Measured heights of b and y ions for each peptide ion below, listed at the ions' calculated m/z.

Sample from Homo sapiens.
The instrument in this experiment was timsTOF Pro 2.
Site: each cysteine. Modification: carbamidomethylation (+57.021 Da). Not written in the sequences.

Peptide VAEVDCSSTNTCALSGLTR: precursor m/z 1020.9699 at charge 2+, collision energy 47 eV
300.155	51	b_3
399.224	78	b_4
446.272	75	y_4
514.251	80	b_5
533.304	86	y_5
646.388	84	y_6
674.281	80	b_6
717.425	68	y_7
761.313	72	b_7
848.345	48	b_8
877.456	100	y_8
978.504	32	y_9
1092.547	7	y_10
1193.594	89	y_11
1280.626	18	y_12
1367.658	27	y_13

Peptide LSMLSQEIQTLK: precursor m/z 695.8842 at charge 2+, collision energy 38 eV
260.197	67	y_2
332.164	78	b_3
361.245	78	y_3
445.248	55	b_4
489.303	45	y_4
532.280	39	b_5
602.387	73	y_5
660.339	71	b_6
731.430	40	y_6
789.381	65	b_7
859.488	52	y_7
946.520	27	y_8
1059.604	100	y_9
1190.645	29	y_10
1277.677	21	y_11

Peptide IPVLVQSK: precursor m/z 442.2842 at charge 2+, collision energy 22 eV
310.213	28	b_3
362.203	9	y_3
423.297	20	b_4
461.272	47	y_4
574.356	75	y_5
737.456	13	b_7
770.477	100	y_7

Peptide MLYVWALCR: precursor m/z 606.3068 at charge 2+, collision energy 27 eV
245.132	29	b_2
335.150	14	y_2
408.195	55	b_3
448.234	27	y_3
507.264	22	b_4
519.271	46	y_4
693.343	13	b_5
705.350	66	y_5
764.380	14	b_6
804.419	100	y_6
877.464	6	b_7
967.482	61	y_7
1037.495	23	b_8
1080.566	12	y_8

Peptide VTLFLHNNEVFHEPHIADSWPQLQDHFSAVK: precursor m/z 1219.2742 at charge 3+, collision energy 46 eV
551.319	22	y_5
688.378	45	y_6
726.375	4	b_12²⁺
803.405	68	y_7
825.462	19	b_7
931.463	38	y_8
939.505	21	b_8
1000.013	63	b_17²⁺
1057.526	50	b_18²⁺
1242.608	100	b_21²⁺
1269.659	27	y_11